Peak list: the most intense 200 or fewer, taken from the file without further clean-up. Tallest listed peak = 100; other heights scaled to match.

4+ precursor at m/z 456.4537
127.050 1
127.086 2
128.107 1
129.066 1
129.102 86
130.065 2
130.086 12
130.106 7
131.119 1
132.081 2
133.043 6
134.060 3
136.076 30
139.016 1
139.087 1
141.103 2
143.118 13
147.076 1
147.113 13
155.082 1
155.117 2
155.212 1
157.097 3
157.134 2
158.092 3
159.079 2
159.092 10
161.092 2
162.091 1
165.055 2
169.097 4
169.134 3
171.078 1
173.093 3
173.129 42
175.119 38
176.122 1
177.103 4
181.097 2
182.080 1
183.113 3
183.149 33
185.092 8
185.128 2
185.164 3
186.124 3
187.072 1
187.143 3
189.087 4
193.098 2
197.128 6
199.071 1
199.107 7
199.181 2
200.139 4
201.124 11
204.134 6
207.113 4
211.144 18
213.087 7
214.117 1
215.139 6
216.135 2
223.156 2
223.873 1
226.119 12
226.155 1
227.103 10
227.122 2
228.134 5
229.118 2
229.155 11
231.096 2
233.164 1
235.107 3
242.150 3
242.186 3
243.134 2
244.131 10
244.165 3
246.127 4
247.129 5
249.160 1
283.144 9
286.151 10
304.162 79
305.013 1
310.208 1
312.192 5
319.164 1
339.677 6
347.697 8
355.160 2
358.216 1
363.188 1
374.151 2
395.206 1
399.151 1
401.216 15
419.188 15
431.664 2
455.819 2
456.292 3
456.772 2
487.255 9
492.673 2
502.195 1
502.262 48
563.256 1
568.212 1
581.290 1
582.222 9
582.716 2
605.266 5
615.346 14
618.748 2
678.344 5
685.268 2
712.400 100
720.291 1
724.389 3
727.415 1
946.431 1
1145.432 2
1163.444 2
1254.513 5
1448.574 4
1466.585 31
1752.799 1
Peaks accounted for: 175.119 y1 +R; 304.162 y2 +E; 419.188 y3 +D; 605.266 y4 +W; 720.291 y5 +D; 492.673 y7^2 +PE(+37.95); 1254.513 y10 +AAK; 685.268 y11^2 +D; 1466.585 y12 +P; 242.186 b2 +IK; 158.092 y1-17; 286.151 y2-18; 618.748 y10-18^2; 1448.574 y12-18; 355.160 PDAA internal; 399.151 DPDA internal; 159.092 Imm-W; 176.122 y1 isotope
Possible identities: {"IKDPDAAKPEDWDER with a calcium ion in place of two protons (+37.947 Da) (unlocalised)": "90%"}
Source protein: Calreticulin (Calr, P14211)
Residues: 208-222
Taxon: Mus musculus

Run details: The sample was taken from Mus musculus. Digestion: trypsin. These spectra were measured on timsTOF. The software merged each recognised isotope cluster into one peak at charge 1.